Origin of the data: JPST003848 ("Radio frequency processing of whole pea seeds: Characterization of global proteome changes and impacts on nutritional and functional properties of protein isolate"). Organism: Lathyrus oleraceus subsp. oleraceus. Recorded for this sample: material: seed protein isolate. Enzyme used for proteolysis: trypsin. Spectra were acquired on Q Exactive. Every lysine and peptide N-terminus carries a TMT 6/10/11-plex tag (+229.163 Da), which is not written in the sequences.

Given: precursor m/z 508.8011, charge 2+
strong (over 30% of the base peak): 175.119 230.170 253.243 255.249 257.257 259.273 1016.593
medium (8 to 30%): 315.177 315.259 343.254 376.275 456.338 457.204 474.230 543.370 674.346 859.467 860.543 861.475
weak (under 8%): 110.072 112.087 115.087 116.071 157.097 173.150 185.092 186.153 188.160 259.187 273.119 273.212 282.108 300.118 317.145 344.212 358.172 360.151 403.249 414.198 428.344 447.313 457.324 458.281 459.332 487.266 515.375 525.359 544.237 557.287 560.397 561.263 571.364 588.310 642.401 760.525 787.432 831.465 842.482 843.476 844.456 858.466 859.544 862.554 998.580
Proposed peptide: ILSPSDR
Posterior probability: 40%
Also possible: LLSPSDR (confidence 40%)
The I/L forms fit the peaks equally well.
Neutral mass: 1015.588 Da
Peak identities (top candidate):
ion	m/z
y1	175.119
y4	474.230
y5	561.263
y6	674.346
b1	343.254
b2	456.338
b3	543.370
b6	842.482
y2-NH3	273.119
y3-NH3	360.151
y4-NH3	457.204
y5-NH3	544.237
b3-H2O	525.359
a1	315.259
a2	428.344
a3	515.375
prec	1016.593
PSD-H2O internal	282.108
PSD internal	300.118
imm. R-NH3	112.087
tag ion	230.170